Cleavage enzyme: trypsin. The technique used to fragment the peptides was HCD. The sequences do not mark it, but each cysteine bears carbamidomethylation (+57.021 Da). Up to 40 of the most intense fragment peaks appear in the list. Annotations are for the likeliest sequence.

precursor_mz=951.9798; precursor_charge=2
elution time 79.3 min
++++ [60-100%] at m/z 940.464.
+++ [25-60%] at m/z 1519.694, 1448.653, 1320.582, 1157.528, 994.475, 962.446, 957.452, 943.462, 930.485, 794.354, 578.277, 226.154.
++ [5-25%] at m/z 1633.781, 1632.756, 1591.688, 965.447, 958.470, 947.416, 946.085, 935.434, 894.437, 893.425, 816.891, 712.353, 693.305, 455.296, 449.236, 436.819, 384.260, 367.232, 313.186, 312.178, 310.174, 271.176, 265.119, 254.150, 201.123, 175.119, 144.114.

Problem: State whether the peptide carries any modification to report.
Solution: Yes, the following: carbamylation on the N-terminus.

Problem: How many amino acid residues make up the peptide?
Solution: The peptide has 15 residues.

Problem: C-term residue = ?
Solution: That is arginine (R).

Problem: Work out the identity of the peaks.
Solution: 175.119 = y1 | 312.178 = y2 | 449.236 = y3 | 578.277 = y4 | 693.305 = y5 | 794.354 = y6 | 893.425 = y7 | 994.475 = y8 | 1157.528 = y9 | 1320.582 = y10 | 1448.653 = y11 | 1519.694 = y12 | 1632.756 = y13 | 816.891 = y13^2+ | 271.176 = b2 | 384.260 = b3 | 455.296 = b4 | 254.150 = b2-17 | 367.232 = b3-17 | 144.114 = a1 | 943.462 = prec-17^2+ | 201.123 = internal TV | 265.119 = internal YT | 313.186 = internal LAQ

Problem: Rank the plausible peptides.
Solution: (+43.01)-KVLAQYYTVTDEHHR (secure)